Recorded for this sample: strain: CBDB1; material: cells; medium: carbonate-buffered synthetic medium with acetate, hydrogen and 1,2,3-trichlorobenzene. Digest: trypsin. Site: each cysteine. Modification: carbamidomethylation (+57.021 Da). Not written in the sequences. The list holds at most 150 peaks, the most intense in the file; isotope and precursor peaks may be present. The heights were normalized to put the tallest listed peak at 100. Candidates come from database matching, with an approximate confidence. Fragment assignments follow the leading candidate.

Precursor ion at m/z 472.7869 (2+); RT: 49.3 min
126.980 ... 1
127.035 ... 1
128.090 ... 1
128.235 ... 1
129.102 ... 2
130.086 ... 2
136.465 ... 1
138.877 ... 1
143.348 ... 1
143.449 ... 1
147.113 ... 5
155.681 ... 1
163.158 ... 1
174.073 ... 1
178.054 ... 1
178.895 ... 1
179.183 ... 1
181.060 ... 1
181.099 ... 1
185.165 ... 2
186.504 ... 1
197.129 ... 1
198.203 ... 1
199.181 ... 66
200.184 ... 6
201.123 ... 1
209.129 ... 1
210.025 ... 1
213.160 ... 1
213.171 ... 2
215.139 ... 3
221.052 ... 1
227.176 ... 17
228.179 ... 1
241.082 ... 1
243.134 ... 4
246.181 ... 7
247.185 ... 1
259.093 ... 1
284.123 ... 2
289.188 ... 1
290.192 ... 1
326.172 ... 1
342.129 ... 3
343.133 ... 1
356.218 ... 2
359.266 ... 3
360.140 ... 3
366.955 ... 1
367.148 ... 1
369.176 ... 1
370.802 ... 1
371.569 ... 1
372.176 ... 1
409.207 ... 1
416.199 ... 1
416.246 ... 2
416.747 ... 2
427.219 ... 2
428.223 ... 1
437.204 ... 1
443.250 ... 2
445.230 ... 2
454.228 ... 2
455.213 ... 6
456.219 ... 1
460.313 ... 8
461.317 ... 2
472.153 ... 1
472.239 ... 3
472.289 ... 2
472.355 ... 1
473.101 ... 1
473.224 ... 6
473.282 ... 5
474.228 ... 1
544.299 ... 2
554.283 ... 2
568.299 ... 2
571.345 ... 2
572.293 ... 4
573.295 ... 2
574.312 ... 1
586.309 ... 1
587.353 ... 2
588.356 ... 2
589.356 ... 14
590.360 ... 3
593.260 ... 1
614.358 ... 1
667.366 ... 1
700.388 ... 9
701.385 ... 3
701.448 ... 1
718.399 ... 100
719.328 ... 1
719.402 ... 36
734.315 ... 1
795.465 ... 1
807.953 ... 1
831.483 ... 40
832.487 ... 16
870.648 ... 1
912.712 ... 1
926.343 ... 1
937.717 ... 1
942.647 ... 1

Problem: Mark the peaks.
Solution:
  129.102 y1-H2O
  130.086 y1-NH3
  147.113 y1
  185.165 int. LV-CO
  197.129 int. TL-H2O
  199.181 a2
  200.184 a2 iso1
  213.160 int. LV
  215.139 int. TL
  227.176 b2
  228.179 b2 iso1
  241.082 int. EE-H2O
  243.134 int. LE
  246.181 y2
  247.185 y2 iso1
  259.093 int. EE
  342.129 int. EET-H2O
  343.133 int. EET-H2O iso1
  356.218 b3
  359.266 y3
  360.140 int. EET
  372.176 int. LEE
  416.246 y7++
  416.747 y7++ iso1
  443.250 int. ETLV
  460.313 y4
  461.317 y4 iso1
  473.224 int. LEET
  474.228 int. LEET iso1
  568.299 b5-H2O
  571.345 y5-H2O
  586.309 b5
  589.356 y5
  590.360 y5 iso1
  700.388 y6-H2O
  701.385 y6-H2O iso1
  718.399 y6
  719.402 y6 iso1
  831.483 y7
  832.487 y7 iso1

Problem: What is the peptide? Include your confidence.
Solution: LLEETLVK - very high

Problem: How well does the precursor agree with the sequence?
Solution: Compared with the calculated m/z (472.7868), the error amounts to +0.3 ppm.

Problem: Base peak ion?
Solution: The peak at m/z 718.399 is assigned to y6, which represents the last 6 residues (EETLVK), charge 1+.